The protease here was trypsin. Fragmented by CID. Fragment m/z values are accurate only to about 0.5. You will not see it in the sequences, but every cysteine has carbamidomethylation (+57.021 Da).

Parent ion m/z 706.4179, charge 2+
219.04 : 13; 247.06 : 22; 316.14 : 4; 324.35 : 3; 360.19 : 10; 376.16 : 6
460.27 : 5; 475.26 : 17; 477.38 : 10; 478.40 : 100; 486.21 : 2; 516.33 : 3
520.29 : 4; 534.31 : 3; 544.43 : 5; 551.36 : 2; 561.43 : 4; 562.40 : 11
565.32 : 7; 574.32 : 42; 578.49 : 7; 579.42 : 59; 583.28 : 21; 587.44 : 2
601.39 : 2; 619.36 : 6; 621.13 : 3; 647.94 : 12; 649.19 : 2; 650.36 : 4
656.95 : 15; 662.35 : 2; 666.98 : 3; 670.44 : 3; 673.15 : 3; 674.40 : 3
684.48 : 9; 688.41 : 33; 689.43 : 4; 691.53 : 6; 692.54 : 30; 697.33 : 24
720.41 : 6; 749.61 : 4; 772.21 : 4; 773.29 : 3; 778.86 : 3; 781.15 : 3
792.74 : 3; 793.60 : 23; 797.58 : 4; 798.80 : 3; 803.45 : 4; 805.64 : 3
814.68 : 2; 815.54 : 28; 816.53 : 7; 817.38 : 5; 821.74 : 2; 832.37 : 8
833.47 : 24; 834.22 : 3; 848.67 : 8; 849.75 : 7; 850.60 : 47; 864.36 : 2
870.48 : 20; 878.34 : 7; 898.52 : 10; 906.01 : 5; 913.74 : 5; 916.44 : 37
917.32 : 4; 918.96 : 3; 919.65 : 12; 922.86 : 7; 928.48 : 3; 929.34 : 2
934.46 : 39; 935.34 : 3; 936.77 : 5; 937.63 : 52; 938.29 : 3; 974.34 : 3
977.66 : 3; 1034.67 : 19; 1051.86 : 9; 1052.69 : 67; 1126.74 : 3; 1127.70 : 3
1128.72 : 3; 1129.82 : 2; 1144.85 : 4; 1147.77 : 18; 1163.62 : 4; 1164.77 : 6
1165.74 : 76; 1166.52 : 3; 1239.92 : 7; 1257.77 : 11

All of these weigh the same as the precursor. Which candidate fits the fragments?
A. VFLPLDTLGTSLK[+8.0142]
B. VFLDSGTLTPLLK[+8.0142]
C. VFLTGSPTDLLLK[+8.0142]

It is B, VFLDSGTLTPLLK[+8.0142]. b and y ions with a match: 9 for A, 20 for B and 9 for C.

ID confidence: secure
Assignments: [(478.40, "y4"), (579.42, "y5"), (692.54, "y6"), (793.60, "y7"), (850.60, "y8"), (937.63, "y9"), (1052.69, "y10"), (1165.74, "y11"), (583.28, "y11++"), (656.95, "y12++"), (247.06, "b2"), (360.19, "b3"), (475.26, "b4"), (619.36, "b6"), (720.41, "b7"), (833.47, "b8"), (934.46, "b9"), (1257.77, "b12"), (561.43, "y5-H2O"), (919.65, "y9-H2O"), (1034.67, "y10-H2O"), (1147.77, "y11-H2O"), (647.94, "y12-H2O++"), (601.39, "b6-H2O"), (815.54, "b8-H2O"), (916.44, "b9-H2O"), (1126.74, "b11-H2O"), (219.04, "a2"), (534.31, "a5"), (562.40, "b5 or y5-NH3"), (697.33, "precursor-H2O++"), (816.53, "b8-H2O isotope"), (917.32, "b9-H2O isotope"), (935.34, "b9 isotope")]